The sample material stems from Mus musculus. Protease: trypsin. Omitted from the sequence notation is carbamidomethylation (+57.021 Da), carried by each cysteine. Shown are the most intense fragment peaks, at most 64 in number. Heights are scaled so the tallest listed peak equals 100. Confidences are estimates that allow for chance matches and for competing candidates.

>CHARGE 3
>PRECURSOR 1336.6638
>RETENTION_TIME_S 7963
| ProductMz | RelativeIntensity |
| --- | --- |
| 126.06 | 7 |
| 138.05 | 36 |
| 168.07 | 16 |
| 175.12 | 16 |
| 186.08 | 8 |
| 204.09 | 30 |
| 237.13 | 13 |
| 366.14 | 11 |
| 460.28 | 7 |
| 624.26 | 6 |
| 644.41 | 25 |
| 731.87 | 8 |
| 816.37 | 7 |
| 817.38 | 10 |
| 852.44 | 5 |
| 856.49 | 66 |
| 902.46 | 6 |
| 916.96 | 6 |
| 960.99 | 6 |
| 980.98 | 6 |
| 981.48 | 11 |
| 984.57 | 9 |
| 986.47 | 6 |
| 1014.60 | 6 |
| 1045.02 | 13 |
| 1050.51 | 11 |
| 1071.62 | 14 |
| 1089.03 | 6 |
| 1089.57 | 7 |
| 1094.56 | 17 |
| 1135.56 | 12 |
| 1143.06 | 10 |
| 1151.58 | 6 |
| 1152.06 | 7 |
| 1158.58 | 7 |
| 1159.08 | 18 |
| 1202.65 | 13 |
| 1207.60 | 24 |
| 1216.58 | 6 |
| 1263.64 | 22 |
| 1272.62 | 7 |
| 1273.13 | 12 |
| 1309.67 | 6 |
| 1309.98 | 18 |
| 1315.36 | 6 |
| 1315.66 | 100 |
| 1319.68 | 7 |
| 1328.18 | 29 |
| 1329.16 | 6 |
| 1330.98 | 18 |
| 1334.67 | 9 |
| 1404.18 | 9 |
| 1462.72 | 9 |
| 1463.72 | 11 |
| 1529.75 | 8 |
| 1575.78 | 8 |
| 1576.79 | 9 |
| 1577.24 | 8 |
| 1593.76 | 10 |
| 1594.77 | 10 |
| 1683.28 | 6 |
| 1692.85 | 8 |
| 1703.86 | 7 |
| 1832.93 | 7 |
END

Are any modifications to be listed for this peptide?
Yes: oxidation on M22.

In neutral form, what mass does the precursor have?
The expression (m/z − 1.00728) × 3 evaluates to 4006.970 Da.

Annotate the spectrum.
y1 +R = 175.12, y6 = 644.41, y8 +PD = 856.49, y9 +K = 984.57, y10 +S = 1071.62, y11 +M = 1202.65, y14 +EM[Oxidation]D = 1593.76, y15 +V = 1692.85, b2 +VH = 237.13, b5 +EEE = 624.26, b9 = 1135.56, b10 +Q = 1263.64, b11 +A = 1334.67, b12 +Q = 1462.72, b12²⁺ = 731.87, b13 +L = 1575.78, b14 +Q = 1703.86, b14²⁺ = 852.44, b15 +E = 1832.93, b15²⁺ = 916.96, b16²⁺ +Q = 980.98, b17²⁺ +Q = 1045.02, b18²⁺ +V = 1094.56, b19²⁺ +Q = 1158.58, b21²⁺ +VE = 1272.62, y14-CH4SO = 1529.75, y23-NH3²⁺ = 1329.16, prec-NH3³⁺ = 1330.98, b16²⁺+i = 981.48, b21²⁺+i = 1273.13, b12+i = 1463.72, b13+i = 1576.79, y14+i = 1594.77

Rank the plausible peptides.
{"VHEEEIRELQAQLQEQQVQVEM[Oxidation]DMSKPDLTAALR": "95%"}

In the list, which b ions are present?
b2, b5, b9, b10, b11, b12, b13, b14, b15, b16, b17, b18, b19 and b21.